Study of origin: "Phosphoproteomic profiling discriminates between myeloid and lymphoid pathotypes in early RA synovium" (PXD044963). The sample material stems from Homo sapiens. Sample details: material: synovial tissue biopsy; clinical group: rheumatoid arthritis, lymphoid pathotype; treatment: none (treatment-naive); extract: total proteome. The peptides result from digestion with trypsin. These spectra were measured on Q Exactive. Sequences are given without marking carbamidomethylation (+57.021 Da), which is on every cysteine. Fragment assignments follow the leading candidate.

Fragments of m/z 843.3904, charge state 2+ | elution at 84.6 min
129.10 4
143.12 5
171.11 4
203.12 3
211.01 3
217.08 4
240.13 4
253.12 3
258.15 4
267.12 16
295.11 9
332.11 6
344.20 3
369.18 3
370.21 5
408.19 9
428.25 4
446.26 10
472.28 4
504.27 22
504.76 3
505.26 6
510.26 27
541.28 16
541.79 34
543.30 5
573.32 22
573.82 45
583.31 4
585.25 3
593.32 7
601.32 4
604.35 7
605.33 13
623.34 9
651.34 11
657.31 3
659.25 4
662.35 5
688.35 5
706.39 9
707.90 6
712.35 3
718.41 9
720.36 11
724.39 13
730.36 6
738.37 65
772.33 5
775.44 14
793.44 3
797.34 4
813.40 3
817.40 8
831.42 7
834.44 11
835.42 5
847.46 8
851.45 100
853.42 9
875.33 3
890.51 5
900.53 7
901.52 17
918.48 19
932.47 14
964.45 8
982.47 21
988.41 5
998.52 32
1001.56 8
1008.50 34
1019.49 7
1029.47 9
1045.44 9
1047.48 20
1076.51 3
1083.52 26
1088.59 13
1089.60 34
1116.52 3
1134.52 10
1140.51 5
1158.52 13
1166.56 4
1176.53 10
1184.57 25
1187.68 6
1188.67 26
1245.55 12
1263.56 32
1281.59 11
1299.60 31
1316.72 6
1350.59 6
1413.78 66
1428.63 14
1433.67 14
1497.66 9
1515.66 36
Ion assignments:
m/z 253.12: y(2)
m/z 510.26: y(4)
m/z 623.34: y(5)
m/z 724.39: y(6)
m/z 853.42: y(7)
m/z 982.47: y(8)
m/z 1083.52: y(9)
m/z 1184.57: y(10)
m/z 1299.60: y(11)
m/z 1428.63: y(12)
m/z 1515.66: y(13)
m/z 171.11: b(2)
m/z 258.15: b(3)
m/z 1176.53: b(11)
m/z 1433.67: b(13)
m/z 605.33: y(5)-H2O
m/z 835.42: y(7)-H2O
m/z 964.45: y(8)-H2O
m/z 1166.56: y(10)-H2O
m/z 1281.59: y(11)-H2O
m/z 1497.66: y(13)-H2O
m/z 240.13: b(3)-H2O
m/z 369.18: b(4)-H2O
m/z 585.25: b(6)-H2O
m/z 1045.44: b(10)-H2O
m/z 1158.52: b(11)-H2O
m/z 143.12: a(2)
m/z 332.11: int. SED
m/z 472.28: int. ETLK
Possible identities: {"GLSEDTTEETLKESF": 0.99}
PTMs: none | Molecular formula: C71H112N16O31 | Monoisotopic mass: 1684.7679 Da | Matched intensity: 27% | Bonds covered: 11 of 14 | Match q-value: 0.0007 | Protein's organism: Homo sapiens | Observed mass: 1684.766 Da